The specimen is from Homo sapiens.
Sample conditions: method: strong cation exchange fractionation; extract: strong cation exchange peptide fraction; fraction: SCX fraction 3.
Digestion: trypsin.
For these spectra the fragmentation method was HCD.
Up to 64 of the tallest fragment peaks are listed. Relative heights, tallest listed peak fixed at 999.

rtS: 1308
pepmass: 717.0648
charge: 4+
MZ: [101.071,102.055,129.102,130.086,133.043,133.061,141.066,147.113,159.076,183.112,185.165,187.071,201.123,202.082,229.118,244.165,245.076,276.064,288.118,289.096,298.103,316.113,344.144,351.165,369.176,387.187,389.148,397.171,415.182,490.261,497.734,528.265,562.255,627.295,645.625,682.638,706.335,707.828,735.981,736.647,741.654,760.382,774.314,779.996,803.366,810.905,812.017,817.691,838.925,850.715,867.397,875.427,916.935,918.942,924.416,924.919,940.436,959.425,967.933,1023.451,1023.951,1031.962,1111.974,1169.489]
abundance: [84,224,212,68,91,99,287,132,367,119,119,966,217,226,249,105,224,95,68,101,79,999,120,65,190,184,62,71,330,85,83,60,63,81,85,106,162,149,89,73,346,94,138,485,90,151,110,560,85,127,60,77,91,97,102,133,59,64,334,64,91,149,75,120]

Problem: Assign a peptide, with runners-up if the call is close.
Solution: ADEVLDC(cam)QSNQNRPDEC(cam)KSEGQSAK
Probability correct: 99%
Could also be: none close

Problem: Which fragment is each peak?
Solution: 316.113: b3; 187.071: b2; 817.691: y21^3; 779.996: y20^3; 159.076: a2; 741.654: y19^3; 967.933: y17^2; 415.182: b4; 229.118: internal-EV; 202.082: internal-SN; 245.076: internal-DE; 102.055: imm. E; 201.123: y2-17; 129.102: y1-18; 387.187: a4; 706.335: y7; 1031.962: y18^2; 924.919: y16^2 isotope; 147.113: y1; 850.715: y22^3; 344.144: internal-DEV; 1169.489: y20^2; 924.416: y16^2; 289.096: internal-C(cam)Q; 276.064: internal-DC(cam); 133.043: imm. C(cam); 1023.951: y18-17^2 isotope; 803.366: y14^2; 490.261: y5; 645.625: y17^3; 101.071: imm. Q; 497.734: y9^2; 298.103: b3-18; 1111.974: y19^2; 397.171: b4-18; 288.118: a3; 130.086: y1-17; 959.425: y17-17^2; 1023.451: y18-17^2; 562.255: y10^2; 389.148: internal-LDC(cam); 867.397: y15^2; 528.265: b5